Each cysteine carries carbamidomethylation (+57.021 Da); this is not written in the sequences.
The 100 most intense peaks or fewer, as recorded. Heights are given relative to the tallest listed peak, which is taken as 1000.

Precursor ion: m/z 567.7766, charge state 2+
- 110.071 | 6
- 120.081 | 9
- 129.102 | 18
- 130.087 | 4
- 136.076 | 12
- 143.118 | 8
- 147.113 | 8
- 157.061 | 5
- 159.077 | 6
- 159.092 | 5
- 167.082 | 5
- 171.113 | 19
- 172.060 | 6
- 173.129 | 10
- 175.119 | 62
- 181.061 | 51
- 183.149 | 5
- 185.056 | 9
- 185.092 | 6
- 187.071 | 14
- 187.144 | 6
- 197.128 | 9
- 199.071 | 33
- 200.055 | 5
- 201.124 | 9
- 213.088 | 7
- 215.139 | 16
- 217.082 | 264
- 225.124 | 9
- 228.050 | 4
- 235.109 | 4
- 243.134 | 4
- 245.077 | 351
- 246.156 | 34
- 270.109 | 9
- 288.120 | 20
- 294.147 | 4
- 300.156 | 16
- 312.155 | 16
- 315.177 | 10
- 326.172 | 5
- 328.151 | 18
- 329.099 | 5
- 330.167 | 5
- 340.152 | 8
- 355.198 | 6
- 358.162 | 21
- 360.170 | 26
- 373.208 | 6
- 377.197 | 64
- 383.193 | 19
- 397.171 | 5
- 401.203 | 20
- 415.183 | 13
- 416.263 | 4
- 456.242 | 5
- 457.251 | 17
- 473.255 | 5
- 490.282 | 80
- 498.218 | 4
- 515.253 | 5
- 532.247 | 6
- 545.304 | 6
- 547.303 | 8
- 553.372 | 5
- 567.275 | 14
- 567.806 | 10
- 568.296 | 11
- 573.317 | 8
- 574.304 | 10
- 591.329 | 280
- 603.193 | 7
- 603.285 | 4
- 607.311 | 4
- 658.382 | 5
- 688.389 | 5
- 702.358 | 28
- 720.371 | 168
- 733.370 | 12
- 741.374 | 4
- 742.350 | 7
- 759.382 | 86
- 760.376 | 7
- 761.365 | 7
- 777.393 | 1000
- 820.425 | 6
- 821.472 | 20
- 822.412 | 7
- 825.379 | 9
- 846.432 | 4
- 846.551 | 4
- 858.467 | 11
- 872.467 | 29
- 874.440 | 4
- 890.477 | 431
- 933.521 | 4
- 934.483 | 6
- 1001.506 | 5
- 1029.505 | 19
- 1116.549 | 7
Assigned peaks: 143.118 internal LG-CO, 159.077 internal GE-CO, 171.113 internal LG, 175.119 y1, 187.071 internal GE, 187.144 internal TL-CO, 197.128 internal TL-H2O, 215.139 internal TL, 217.082 a2, 225.124 internal EL-H2O, 243.134 internal EL, 245.077 b2, 246.156 y2, 270.109 internal GET-H2O, 288.120 internal GET, 300.156 internal ELG, 330.167 a3, 340.152 b3-H2O, 358.162 b3, 360.170 y3-NH3, 377.197 y3, 397.171 b4-H2O, 401.203 internal LGET, 415.183 b4, 473.255 y4-NH3, 490.282 y4, 573.317 y5-H2O, 574.304 y5-NH3, 591.329 y5, 702.358 y6-H2O, 720.371 y6, 759.382 y7-H2O, 777.393 y7, 872.467 y8-H2O, 890.477 y8, 1001.506 y9-H2O
First choice: DELGETLMAR
Conf.: 99%
Calculated mass: 1133.5387 Da | Mass error: -0.0 ppm | Matched intensity: 85% | Bonds covered: 8 of 9

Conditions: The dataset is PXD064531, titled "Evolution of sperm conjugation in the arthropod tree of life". Experimental condition: organism: Cuerna striata; material: spermatostyles (pooled from several males); extract: SDS-PAGE gel slice, in-gel tryptic digest; fraction: gel slice 2. The proteins were cleaved with trypsin. Acquired on Orbitrap Fusion Lumos.